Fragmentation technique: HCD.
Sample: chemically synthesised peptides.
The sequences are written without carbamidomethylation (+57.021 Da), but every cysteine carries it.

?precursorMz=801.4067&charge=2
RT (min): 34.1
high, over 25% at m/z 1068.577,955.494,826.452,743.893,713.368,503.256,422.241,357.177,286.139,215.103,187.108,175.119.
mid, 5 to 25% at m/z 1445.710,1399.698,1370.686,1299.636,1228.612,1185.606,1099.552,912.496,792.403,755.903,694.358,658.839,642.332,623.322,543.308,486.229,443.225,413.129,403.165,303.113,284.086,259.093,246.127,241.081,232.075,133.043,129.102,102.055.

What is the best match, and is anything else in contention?
  DVAACLELARPGSSR [99%]

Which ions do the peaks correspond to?
- imm. E, 102.055
- imm. C(cam), 133.043
- y1, 175.119
- a2, 187.108
- b2, 215.103
- internal AC, 232.075
- b3, 286.139
- internal AAC, 303.113
- b4, 357.177
- internal CLE, 403.165
- y8++, 422.241
- y5-NH3, 486.229
- y5, 503.256
- y10++, 543.308
- y11++, 623.322
- y6-NH3, 642.332
- y12++, 658.839
- y13++, 694.358
- y7-NH3, 713.368
- y14++, 743.893
- precursor-H2O++, 792.403
- y8-NH3, 826.452
- y9-NH3, 955.494
- y10-NH3, 1068.577
- b10, 1099.552
- y11-NH3, 1228.612
- y12-NH3, 1299.636
- y13-NH3, 1370.686